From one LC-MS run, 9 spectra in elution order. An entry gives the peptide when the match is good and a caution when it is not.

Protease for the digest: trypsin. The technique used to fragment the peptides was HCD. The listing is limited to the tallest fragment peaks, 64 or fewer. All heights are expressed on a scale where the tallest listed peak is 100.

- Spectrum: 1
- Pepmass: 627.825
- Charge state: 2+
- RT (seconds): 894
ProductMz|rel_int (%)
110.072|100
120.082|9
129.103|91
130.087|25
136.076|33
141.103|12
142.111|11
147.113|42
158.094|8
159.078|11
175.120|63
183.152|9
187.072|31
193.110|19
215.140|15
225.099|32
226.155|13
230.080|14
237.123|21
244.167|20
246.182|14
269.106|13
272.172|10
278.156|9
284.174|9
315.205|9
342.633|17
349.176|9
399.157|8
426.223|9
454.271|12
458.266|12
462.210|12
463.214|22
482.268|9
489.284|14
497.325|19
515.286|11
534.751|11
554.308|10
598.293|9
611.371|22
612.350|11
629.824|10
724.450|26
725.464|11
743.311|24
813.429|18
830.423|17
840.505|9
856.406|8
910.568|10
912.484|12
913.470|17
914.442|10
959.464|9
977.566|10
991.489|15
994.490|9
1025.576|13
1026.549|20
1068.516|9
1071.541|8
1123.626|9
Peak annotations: 158.094 = y(1)-NH3, 175.120 = y(1), 230.080 = b(2), 272.172 = y(2), 497.325 = y(4), 611.371 = y(5), 724.450 = y(6), 910.568 = y(8), 1025.576 = y(9)
Candidate: NDDSVINPKPR
Est. probability: 0.99
Other candidates: none in contention
Share of listed intensity explained: 17%; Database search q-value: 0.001

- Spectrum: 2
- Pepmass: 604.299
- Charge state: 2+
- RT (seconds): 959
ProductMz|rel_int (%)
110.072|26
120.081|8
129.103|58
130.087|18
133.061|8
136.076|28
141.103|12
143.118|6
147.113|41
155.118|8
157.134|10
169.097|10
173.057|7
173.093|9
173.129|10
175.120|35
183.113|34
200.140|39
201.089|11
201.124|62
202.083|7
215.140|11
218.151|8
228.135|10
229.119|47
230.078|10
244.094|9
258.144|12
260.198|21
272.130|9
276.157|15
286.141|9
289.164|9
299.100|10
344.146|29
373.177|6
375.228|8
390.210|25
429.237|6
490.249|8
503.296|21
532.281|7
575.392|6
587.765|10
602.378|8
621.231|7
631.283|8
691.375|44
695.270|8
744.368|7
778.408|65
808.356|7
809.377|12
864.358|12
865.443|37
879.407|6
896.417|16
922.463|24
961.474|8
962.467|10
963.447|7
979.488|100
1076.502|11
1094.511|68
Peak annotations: 173.057 = int(DG), 175.120 = y(1), 201.124 = a(2), 202.083 = int(GGS), 215.140 = int(TL), 229.119 = b(2), 230.078 = int(DGG), 258.144 = a(3), 286.141 = b(3), 289.164 = y(2), 390.210 = y(3), 490.249 = y(10)(2+), 503.296 = y(4), 691.375 = y(6), 778.408 = y(7), 865.443 = y(8), 922.463 = y(9), 961.474 = y(10)-H2O, 962.467 = y(10)-NH3, 979.488 = y(10), 1076.502 = y(11)-H2O, 1094.511 = y(11)
Candidate: LDGGSSSTLTNR
Est. probability: 0.99
Other candidates: none in contention
Share of listed intensity explained: 52%; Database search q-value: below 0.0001

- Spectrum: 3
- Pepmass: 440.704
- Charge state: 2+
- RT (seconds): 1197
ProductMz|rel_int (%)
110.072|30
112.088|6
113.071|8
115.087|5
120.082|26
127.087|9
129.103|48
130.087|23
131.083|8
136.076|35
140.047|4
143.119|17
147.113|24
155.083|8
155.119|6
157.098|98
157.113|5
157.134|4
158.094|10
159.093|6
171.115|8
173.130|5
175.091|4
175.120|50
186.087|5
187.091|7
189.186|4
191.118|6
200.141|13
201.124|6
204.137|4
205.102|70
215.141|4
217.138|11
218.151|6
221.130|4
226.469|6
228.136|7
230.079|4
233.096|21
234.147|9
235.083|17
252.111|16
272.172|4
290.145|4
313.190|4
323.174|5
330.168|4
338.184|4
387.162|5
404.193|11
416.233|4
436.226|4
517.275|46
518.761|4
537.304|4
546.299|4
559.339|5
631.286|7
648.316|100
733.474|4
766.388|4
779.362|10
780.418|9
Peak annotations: 112.088 = imm(R-NH3), 158.094 = y(1)-NH3, 175.120 = y(1), 205.102 = a(2), 233.096 = b(2), 290.145 = y(2), 387.162 = y(3)-NH3, 404.193 = y(3), 517.275 = y(4), 631.286 = y(5)-NH3, 648.316 = y(5), 779.362 = y(6)
Candidate: TMMLNDR
Est. probability: 0.99
Other candidates: none in contention
Share of listed intensity explained: 37%; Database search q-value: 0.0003

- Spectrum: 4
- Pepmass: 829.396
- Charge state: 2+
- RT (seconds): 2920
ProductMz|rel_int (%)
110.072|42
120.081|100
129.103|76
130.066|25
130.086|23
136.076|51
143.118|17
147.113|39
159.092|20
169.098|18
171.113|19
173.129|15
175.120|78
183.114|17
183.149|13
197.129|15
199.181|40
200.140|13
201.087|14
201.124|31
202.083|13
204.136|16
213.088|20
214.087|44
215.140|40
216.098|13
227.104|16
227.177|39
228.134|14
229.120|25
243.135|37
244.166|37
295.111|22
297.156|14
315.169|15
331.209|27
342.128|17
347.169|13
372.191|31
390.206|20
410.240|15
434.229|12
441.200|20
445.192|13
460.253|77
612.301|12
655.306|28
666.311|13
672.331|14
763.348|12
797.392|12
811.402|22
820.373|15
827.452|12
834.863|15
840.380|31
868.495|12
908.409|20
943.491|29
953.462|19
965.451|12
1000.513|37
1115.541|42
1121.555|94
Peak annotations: 120.081 = imm(F), 129.103 = y(1)-H2O, 130.086 = y(1)-NH3, 147.113 = y(1), 204.136 = y(2), 215.140 = a(2), 243.135 = b(2), 315.169 = y(3)-H2O, 372.191 = b(3)-H2O, 390.206 = b(3), 434.229 = y(4), 666.311 = y(6), 840.380 = y(8), 953.462 = y(9), 1121.555 = y(11)
Candidate: EIFM[Oxidation]PALSSTMTEGK
Est. probability: 0.99
Other candidates: none in contention
Share of listed intensity explained: 33%; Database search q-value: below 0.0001

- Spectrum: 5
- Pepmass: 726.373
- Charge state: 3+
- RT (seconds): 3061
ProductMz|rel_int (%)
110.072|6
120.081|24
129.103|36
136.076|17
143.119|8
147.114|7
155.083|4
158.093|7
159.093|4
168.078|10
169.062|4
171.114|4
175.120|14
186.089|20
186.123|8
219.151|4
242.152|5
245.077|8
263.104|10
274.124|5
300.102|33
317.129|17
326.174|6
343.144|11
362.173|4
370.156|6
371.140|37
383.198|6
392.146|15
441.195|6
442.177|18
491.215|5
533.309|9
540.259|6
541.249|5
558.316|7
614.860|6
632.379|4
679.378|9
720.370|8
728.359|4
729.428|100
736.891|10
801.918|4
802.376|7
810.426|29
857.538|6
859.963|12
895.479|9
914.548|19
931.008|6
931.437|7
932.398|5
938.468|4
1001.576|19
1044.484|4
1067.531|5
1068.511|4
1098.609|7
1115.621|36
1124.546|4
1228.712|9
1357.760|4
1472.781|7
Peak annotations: 120.081 = imm(F), 143.119 = int(AV-CO), 158.093 = a(2), 168.078 = b(2)-H2O, 169.062 = b(2)-NH3, 171.114 = int(AV), 175.120 = y(1), 186.089 = b(2), 186.123 = int(GK), 242.152 = int(AAV), 245.077 = int(DE), 263.104 = int(FD), 274.124 = int(MAA), 300.102 = b(3)-NH3, 317.129 = b(3), 362.173 = int(VFD), 370.156 = b(4)-H2O, 371.140 = b(4)-NH3, 392.146 = int(FDE), 441.195 = b(5)-H2O, 442.177 = b(5)-NH3, 491.215 = int(VFDE), 533.309 = y(5), 540.259 = b(6)-H2O, 541.249 = b(6)-NH3, 558.316 = y(11)(2+), 614.860 = y(12)(2+), 632.379 = y(6), 679.378 = y(13)(2+), 720.370 = prec-H2O(3+), 729.428 = y(7), 736.891 = y(14)(2+), 801.918 = y(15)-NH3(2+), 810.426 = y(15)(2+), 857.538 = y(8), 859.963 = y(16)(2+), 895.479 = y(17)(2+), 914.548 = y(9), 931.008 = y(18)(2+), 932.398 = b(9)-NH3, 1001.576 = y(10), 1044.484 = b(10)-H2O, 1098.609 = y(11)-NH3, 1115.621 = y(11), 1228.712 = y(12), 1357.760 = y(13), 1472.781 = y(14)
Candidate: QGMAAVFDEINSGKPVTSGLR
Est. probability: 0.99
Other candidates: none in contention
Share of listed intensity explained: 82%; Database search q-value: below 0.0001

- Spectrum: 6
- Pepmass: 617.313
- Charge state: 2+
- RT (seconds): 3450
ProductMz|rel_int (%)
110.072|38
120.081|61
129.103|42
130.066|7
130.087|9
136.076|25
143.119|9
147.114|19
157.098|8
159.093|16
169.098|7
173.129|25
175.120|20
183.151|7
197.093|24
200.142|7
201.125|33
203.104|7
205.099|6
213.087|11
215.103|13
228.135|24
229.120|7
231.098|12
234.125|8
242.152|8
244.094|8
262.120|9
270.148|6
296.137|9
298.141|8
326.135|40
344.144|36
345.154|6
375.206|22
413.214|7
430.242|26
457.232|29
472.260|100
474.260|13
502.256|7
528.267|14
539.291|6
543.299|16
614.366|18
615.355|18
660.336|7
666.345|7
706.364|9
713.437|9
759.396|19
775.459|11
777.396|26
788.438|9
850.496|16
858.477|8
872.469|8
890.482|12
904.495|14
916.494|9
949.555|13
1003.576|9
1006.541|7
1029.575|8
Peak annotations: 129.103 = y(1)-H2O, 130.087 = y(1)-NH3, 136.076 = imm(Y), 147.114 = y(1), 197.093 = b(2)-H2O, 215.103 = b(2), 326.135 = b(3)-H2O, 344.144 = b(3), 375.206 = y(3), 457.232 = b(4), 472.260 = y(4), 528.267 = b(5), 543.299 = y(5), 706.364 = y(6), 777.396 = y(7), 890.482 = y(8)
Candidate: [Acetyl]-ATELAYAPPMK
Est. probability: 0.99
Other candidates: none in contention
Share of listed intensity explained: 41%; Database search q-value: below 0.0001

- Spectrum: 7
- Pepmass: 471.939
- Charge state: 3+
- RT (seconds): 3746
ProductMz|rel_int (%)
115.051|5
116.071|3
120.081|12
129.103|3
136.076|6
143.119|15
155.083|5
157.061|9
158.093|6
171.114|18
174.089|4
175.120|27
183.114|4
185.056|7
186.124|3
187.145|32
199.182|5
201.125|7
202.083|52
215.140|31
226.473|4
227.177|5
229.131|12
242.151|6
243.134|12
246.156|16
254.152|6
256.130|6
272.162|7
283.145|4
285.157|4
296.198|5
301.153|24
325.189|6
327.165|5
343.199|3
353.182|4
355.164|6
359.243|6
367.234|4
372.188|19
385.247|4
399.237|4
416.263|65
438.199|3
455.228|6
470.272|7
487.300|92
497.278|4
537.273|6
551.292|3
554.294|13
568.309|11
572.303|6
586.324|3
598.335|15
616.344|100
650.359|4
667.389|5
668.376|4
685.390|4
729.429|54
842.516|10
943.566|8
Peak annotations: 143.119 = int(VA-CO), 158.093 = y(1)-NH3, 171.114 = int(VA), 174.089 = a(2), 175.120 = y(1), 183.114 = int(VT-H2O), 185.056 = b(2)-NH3, 187.145 = int(TL-CO), 199.182 = int(LL-CO), 201.125 = int(VT), 202.083 = b(2), 215.140 = int(TL), 227.177 = int(LL), 229.131 = y(2)-NH3, 242.151 = int(AGL), 243.134 = int(LE), 246.156 = y(2), 254.152 = int(AVT-H2O), 272.162 = int(AVT), 283.145 = b(3)-H2O, 285.157 = int(NVA), 301.153 = b(3), 355.164 = b(4)-NH3, 359.243 = y(3), 372.188 = b(4), 385.247 = int(AVTL), 399.237 = y(4)-NH3, 416.263 = y(4), 470.272 = y(5)-NH3, 487.300 = y(5), 554.294 = b(6)-H2O, 572.303 = b(6), 598.335 = y(6)-H2O, 616.344 = y(6), 685.390 = b(7), 729.429 = y(7), 842.516 = y(8), 943.566 = y(9)
Candidate: SNVAVTLLEAGLAR
Est. probability: 0.99
Other candidates: none in contention
Share of listed intensity explained: 84%; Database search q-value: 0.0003

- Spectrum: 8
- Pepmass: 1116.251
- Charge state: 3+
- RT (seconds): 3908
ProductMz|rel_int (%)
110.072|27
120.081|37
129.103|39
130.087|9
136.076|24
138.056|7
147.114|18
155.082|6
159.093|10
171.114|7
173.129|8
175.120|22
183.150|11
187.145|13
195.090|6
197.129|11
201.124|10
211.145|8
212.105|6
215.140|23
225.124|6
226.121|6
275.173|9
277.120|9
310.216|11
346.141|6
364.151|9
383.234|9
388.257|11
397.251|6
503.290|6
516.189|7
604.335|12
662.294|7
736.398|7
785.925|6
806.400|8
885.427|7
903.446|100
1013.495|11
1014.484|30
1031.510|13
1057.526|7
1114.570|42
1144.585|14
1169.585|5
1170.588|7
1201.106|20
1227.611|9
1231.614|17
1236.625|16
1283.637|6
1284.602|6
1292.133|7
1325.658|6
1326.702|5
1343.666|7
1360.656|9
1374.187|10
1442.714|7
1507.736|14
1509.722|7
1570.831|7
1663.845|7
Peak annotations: 120.081 = imm(F), 129.103 = y(1)-H2O, 130.087 = y(1)-NH3, 147.114 = y(1), 171.114 = int(IG), 187.145 = a(2), 197.129 = b(2)-H2O, 201.124 = y(2)-NH3, 215.140 = b(2), 226.121 = int(QP), 275.173 = y(3), 277.120 = int(FE), 310.216 = b(3)-H2O, 346.141 = int(FES-H2O), 364.151 = int(FES), 388.257 = y(4), 397.251 = b(4)-H2O, 503.290 = y(5), 604.335 = y(6), 736.398 = b(14)(2+), 785.925 = b(15)(2+), 806.400 = y(8), 885.427 = y(9)-H2O, 903.446 = y(9), 1013.495 = y(10)-H2O, 1014.484 = y(10)-NH3, 1031.510 = y(10), 1144.585 = y(11), 1231.614 = y(12), 1343.666 = y(13)-NH3, 1360.656 = y(13), 1507.736 = y(14), 1570.831 = b(15), 1663.845 = y(16)
Candidate: ITLSVTQSKPETGEVIGVFESIQPSDTDLGAK
Est. probability: 0.99
Other candidates: none in contention
Share of listed intensity explained: 61%; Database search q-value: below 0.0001

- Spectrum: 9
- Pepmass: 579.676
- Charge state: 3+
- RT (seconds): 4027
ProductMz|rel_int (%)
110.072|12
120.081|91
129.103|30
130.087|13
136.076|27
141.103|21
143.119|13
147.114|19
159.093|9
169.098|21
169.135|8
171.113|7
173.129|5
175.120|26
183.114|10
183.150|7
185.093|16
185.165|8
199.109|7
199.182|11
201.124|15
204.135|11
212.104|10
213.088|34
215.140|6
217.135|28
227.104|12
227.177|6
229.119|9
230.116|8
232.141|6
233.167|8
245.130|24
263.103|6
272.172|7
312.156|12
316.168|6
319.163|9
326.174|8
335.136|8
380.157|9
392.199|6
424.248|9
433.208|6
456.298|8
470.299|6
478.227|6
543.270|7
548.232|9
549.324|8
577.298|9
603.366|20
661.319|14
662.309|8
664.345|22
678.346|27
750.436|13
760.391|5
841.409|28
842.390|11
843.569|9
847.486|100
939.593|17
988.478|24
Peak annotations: 129.103 = y(1)-H2O, 130.087 = y(1)-NH3, 147.114 = y(1), 201.124 = a(2), 229.119 = b(2), 470.299 = y(8)(2+), 939.593 = y(8)
Candidate: EVVTQQLPEVILQIK
Est. probability: 0.60
Other candidates: none of these (prob. 0.40)